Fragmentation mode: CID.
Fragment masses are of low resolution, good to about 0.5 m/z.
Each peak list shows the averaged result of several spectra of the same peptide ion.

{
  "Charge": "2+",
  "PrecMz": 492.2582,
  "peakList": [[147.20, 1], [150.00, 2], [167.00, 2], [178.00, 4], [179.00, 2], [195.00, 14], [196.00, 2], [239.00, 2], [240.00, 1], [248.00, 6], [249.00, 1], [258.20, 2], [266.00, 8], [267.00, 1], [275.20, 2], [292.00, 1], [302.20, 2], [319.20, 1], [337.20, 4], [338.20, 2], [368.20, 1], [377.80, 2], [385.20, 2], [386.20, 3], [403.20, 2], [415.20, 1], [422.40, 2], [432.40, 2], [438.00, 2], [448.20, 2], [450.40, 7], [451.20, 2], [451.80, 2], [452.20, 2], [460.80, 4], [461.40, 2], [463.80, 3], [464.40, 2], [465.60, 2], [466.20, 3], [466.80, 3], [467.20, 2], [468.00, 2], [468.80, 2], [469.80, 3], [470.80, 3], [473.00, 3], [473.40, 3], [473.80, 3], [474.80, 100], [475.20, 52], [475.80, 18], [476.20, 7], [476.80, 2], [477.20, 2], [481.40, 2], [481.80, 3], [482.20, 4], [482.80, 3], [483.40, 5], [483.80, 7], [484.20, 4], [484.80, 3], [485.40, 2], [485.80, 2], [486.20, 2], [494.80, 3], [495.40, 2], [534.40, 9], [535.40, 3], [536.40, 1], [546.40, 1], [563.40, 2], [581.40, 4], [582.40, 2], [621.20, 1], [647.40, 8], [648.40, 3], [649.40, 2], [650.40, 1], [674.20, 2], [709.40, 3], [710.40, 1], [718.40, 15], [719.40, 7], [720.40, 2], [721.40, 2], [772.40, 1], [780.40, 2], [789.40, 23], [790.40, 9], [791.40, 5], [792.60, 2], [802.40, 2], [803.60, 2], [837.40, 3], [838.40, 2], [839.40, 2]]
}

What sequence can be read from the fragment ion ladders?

Precursor m/z 492.2582, charge 2+, neutral mass 982.502 Da.

y series | from C-terminus | start H2O + H+ (19.018):
y? 534.40: +515.38 = a stretch of undetermined residues
y? 647.40: +113.00 = L/I
y? 718.40: +71.00 = A
y? 789.40: +71.00 = A
Intact peptide (MH+) less the final y ion: 194.11 = perhaps G + H, or P + P (order unknown)

The b ions, taken from the N-terminus, build up from a proton (1.007):
b2 195.00: +193.99 = perhaps G + H, or P + P (order unknown)
b3 266.00: +71.00 = A
b4 337.20: +71.20 = A
b5 450.40: +113.20 = L/I
b6 581.40: +131.00 = M
b7 709.40: +128.00 = K/Q
b8 837.40: +128.00 = K/Q
Between the last b ion and the whole peptide (MH+ - H2O): 128.10 = K/Q

The steps fix <193.99>AALM(K/Q)(K/Q)(K/Q), where a mass stands for residues that they leave open. Read L as L or I.

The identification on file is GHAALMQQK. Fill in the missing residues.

193.99 = GH (calculated 194.080)
Peptide mass: 982.502 Da (calculated).

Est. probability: 0.99
Peak annotations: 195.00 [b2], 248.00 [b3-H2O], 258.20 [y2-NH3], 266.00 [b3], 337.20 [b4], 386.20 [y3-NH3], 450.40 [b5], 451.20 [b5 iso1], 534.40 [y4], 535.40 [y4 iso1], 581.40 [b6], 582.40 [b6 iso1], 647.40 [y5], 648.40 [y5 iso1], 709.40 [b7], 710.40 [b7 iso1], 718.40 [y6], 719.40 [y6 iso1], 789.40 [y7], 790.40 [y7 iso1], 837.40 [b8]